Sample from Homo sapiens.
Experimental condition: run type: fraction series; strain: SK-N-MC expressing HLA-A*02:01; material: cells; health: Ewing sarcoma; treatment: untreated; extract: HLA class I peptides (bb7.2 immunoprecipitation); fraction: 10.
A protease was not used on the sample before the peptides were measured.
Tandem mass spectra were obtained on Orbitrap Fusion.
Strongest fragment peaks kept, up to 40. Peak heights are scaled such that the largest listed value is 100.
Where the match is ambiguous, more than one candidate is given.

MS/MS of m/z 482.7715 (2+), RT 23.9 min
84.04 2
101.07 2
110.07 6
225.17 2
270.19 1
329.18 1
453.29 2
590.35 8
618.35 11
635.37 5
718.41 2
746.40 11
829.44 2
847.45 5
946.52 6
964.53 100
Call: RLPGGHQTV - very high
Chemical formula: C41H69N15O12; Monoisotopic mass: 963.5250 Da; Intensity explained: 91%; Cleavages seen: 4 of 8; Protein match: ATP-dependent RNA helicase DDX54 (DDX54, Q8TDD1)
Fragment ions: 964.53 = precursor | 746.40 = b7 | 618.35 = b6 | 590.35 = a6 | 110.07 = imm(H) | 847.45 = b8 | 829.44 = b8-H2O | 101.07 = imm(Q) | 84.04 = imm(Q-NH3) | 718.41 = a7 | 270.19 = b2 | 329.18 = y3-H2O